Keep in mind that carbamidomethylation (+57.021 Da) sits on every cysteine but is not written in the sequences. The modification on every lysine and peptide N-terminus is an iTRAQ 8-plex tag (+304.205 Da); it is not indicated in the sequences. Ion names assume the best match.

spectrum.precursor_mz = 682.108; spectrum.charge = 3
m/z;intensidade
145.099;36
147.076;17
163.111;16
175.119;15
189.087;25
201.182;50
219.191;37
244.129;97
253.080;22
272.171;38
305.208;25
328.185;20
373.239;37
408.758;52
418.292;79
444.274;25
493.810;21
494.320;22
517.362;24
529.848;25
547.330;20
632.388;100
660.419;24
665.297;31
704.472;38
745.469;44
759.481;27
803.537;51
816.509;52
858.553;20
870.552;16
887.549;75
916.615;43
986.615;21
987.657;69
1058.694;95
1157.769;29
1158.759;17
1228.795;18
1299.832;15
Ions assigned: 175.119 y1; 272.171 y2; 328.185 internal VDI; 418.292 b1; 517.362 b2; 529.848 y7^2; 632.388 b3; 704.472 y3; 745.469 b4; 803.537 y4; 816.509 b5; 887.549 b6; 916.615 y5; 986.615 b7; 987.657 y6; 1058.694 y7; 1157.769 y8; 1228.795 y9; 1299.832 y10
Sequence: LVDIAAVAALVKPR
Reliability: confident
Elemental formula: C80[13C]14H166N24[15N]2O23 | Calculated monoisotopic mass: 2043.3030 Da | Intensity explained: 57% | Cleavages seen: 13 of 13 | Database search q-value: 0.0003 | Source protein: cystathionine gamma-lyase (C7M84_006448, A0A423TEZ4) | Residues: 162-175 | Neutral mass: 2043.302 Da | Order taken from the database: none

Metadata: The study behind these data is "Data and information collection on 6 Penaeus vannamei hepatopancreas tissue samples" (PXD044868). The sample was taken from Penaeus vannamei. Recorded for this sample: material: hepatopancreas; treatment: white spot syndrome virus infection; time: 12 h post infection. Protein cleavage by trypsin. Acquisition was done on Q Exactive HF.